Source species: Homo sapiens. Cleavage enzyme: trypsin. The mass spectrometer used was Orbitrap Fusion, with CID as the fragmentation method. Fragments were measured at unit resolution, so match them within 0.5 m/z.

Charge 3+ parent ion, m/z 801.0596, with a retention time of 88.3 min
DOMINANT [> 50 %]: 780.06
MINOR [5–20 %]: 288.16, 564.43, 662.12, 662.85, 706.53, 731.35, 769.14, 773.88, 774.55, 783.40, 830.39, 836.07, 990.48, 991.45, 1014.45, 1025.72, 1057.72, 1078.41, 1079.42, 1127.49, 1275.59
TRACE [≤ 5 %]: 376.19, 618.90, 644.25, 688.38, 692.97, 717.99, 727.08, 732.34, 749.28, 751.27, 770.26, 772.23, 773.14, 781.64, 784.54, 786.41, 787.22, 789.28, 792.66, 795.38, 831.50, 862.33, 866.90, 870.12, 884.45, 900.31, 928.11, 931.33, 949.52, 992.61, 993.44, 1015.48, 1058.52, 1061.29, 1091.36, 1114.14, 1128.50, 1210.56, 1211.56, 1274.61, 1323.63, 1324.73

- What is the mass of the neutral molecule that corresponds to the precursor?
  With 1.00728 as the proton mass, (m/z − 1.00728) × 3 = 2400.157 Da.

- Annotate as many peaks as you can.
  288.16 y2 | 644.25 y5 | 731.35 y6 | 830.39 y7 | 990.48 y8 | 1127.49 y9 | 564.43 y9++ | 1323.63 y11 | 749.28 b4 | 862.33 b5 | 949.52 b6 | 1078.41 b7 | 1274.61 b9 | 786.41 b11++ | 1057.72 b16++ | 1114.14 b17++ | 991.45 y8 iso1 | 1079.42 b7 iso1 | 1128.50 y9 iso1

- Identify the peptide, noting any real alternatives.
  {"(+229.16)-M(+15.99)EENLSEPVHC(+57.02)VSLNEIR": "99%"}

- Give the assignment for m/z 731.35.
  m/z 731.35 = y6; the last 6 residues (SLNEIR), charge 1+.

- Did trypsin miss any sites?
  None.

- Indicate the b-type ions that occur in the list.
  b4, b5, b6, b7, b9, b11, b16 and b17.